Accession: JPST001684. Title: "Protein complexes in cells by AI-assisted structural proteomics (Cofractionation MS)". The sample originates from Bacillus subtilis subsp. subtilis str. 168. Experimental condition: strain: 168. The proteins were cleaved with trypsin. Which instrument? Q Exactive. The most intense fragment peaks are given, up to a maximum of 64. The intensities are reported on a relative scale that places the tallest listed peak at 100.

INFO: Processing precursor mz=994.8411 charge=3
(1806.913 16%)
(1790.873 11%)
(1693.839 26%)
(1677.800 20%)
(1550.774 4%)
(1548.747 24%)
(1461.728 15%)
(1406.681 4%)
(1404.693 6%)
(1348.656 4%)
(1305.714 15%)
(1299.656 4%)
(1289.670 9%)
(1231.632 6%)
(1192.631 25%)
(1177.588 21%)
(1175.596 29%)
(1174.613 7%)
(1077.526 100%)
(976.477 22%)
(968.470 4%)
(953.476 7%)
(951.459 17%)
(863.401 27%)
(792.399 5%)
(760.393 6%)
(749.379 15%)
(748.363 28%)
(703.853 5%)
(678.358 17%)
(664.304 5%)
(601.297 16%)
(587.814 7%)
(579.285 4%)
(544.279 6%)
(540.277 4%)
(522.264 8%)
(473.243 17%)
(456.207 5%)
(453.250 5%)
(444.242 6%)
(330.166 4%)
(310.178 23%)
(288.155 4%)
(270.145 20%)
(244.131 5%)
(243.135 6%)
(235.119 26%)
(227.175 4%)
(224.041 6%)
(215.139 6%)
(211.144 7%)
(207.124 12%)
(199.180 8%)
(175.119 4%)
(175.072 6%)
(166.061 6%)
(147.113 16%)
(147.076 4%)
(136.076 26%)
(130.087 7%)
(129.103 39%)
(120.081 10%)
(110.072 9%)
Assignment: SSLPHGVASDKLIESGDLVTLDFGAYYK 99%
Modified residues: none
Formula: C135H208N32O44
Calculated mass: 2981.5022 Da
Error: -0.3 ppm
Bond coverage: 24 of 27
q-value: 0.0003
Protein match: Uncharacterized peptidase YqhT (yqhT, P54518)
Residues: 191-218
Measured neutral mass: 2981.501 Da
Residues the ladder does not order: A8-D10
Peak labels: imm H 110.072, imm F 120.081, y(1)-H2O 129.103, y(1)-NH3 130.087, imm Y 136.076, a(2) 147.076, y(1) 147.113, b(2) 175.072, int. LI-CO 199.180, int. PH-CO 207.124, int. LP 211.144, int. TL 215.139, int. LI 227.175, int. PH 235.119, int. IE 243.135, int. DK 244.131, b(3)-H2O 270.145, b(3) 288.155, y(2) 310.178, int. IES 330.166, int. SDKL 444.242, y(3)-NH3 456.207, y(3) 473.243, b(5) 522.264, b(11)++ 540.277, y(4) 544.279, b(6) 579.285, b(12)-H2O++ 587.814, y(5) 601.297, b(7) 678.358, y(6) 748.363, y(7) 863.401, b(10) 951.459, y(8) 976.477, y(9) 1077.526, b(12)-H2O 1174.613, b(12)-NH3 1175.596, b(12) 1192.631, y(11) 1289.670, y(24)++ 1299.656, b(13) 1305.714, y(12) 1404.693, y(13) 1461.728, y(14) 1548.747, y(15) 1677.800, b(17) 1693.839, y(16) 1790.873, b(18) 1806.913